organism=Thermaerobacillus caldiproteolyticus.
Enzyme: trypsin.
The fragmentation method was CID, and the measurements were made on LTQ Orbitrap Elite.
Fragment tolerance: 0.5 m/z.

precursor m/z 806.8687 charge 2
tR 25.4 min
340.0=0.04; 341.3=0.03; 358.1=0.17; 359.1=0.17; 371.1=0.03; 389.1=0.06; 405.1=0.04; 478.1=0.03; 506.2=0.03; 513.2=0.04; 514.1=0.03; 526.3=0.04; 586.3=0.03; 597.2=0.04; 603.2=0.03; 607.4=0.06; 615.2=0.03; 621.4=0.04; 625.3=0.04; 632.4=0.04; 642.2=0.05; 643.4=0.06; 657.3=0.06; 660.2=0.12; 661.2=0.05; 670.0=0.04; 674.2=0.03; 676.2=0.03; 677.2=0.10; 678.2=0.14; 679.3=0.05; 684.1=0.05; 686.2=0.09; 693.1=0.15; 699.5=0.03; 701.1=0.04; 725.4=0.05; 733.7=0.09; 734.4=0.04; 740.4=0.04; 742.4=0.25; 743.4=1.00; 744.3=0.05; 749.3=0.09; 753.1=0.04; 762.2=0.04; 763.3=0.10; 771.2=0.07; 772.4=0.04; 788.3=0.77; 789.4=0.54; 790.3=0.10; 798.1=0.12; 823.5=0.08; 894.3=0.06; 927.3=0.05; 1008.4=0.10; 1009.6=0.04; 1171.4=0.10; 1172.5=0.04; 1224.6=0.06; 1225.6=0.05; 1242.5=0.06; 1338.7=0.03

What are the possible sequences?
1. DIAAAYNAHC[Carbamidomethyl]HNQK, 0.99

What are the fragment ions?
389.1 (y3), 526.3 (y4), 586.3 (y9++), 657.3 (y11++), 686.2 (y5), 693.1 (y12++), 733.7 (b13++), 749.3 (y13++), 798.1 (prec-H2O++), 823.5 (y6), 894.3 (y7), 927.3 (b9), 1008.4 (y8), 1009.6 (y8 iso1), 1171.4 (y9), 1172.5 (y9 iso1), 1242.5 (y10)

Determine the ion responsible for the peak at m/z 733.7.
Peak m/z 733.7 -> b13++: the first 13 residues (DIAAAYNAHCHNQ), charge 2+.

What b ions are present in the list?
b9 and b13.

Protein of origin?
Nonribosomal peptide synthetase DhbF (HNR31_002825, A0A7V9Z8P6), residues 1198 to 1211.

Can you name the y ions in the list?
y3, y4, y5, y6, y7, y8, y9, y10, y11, y12 and y13.